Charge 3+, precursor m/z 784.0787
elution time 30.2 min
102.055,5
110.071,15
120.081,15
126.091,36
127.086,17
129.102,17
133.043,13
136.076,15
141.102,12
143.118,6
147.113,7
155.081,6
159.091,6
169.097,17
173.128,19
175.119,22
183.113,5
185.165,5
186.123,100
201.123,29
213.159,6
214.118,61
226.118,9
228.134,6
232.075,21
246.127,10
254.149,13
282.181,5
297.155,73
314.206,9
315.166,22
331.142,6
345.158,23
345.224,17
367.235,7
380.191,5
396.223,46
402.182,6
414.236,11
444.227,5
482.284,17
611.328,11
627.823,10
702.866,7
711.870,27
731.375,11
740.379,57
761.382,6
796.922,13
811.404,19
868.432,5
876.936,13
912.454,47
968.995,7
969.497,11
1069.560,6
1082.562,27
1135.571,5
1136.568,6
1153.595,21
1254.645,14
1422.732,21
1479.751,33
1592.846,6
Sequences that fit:
  NVTVIAC(+57.02)IGPATAK(+42.01)TAEEHGLR, 0.99
Chemical formula: C100H168N30O33S | Precursor mass error: +1.4 ppm | Bond coverage: 16 of 21 | Protein: uroporphyrinogen-III C-methyltransferase (SCO3317, Q9WX17) | Position in protein: 492-513 | Precursor neutral mass: 2349.214 Da | Cleavage: one end was not made by the enzyme | Stretches of unproven order: N1-V2, I5-A6, P10-A11, A16-E17, G20-L21
What each peak is:
  186.123 a(2)
  297.155 b(3)-H2O
  214.118 b(2)
  912.454 y(8)
  396.223 b(4)-H2O
  126.091 imm K(ac)-NH3
  1479.751 y(14)
  201.123 internal-VT
  1082.562 y(9)
  711.870 y(13) 2+
  345.158 internal-IAC(+57.02)
  175.119 y(1)
  315.166 b(3)
  1422.732 y(13)
  1153.595 y(10)
  232.075 internal-AC(+57.02)
  173.128 internal-VT-CO
  811.404 y(7)
  345.224 y(3)
  482.284 y(4)
  169.097 internal-PA
  127.086 internal-GP-CO
  110.071 imm H
  1254.645 y(11)
  796.922 y(15) 2+
  133.043 imm C(cam)
  876.936 y(16) 2+
  141.102 internal-PA-CO
  611.328 y(5)
  414.236 b(4)
  969.497 y(18) 2+ 13C
  731.375 y(14)-H2O 2+
  627.823 y(11) 2+
  226.118 internal-GPA
  314.206 internal-TVI
  968.995 y(18) 2+
  702.866 y(13)-H2O 2+
  155.081 internal-GP
  143.118 imm K(ac)
  1136.568 y(10)-NH3
  402.182 internal-AC(+57.02)IG
  1592.846 y(15)
  331.142 internal-C(+57.02)IG
  213.159 internal-VI
  868.432 y(16)-NH3 2+
  444.227 internal-VIAC(+57.02)
  102.055 imm E
  185.165 internal-VI-CO
  1135.571 y(10)-H2O
  183.113 internal-VT-H2O

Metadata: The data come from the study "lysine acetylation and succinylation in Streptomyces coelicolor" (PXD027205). Species: Streptomyces coelicolor. The sample: strain: M145; material: mycelium cells; medium: TSB with 50 mM glucose; time: log phase, 2 days. Protease: trypsin. The measurements used Q Exactive HF-X as the mass spectrometer and HCD for fragmentation.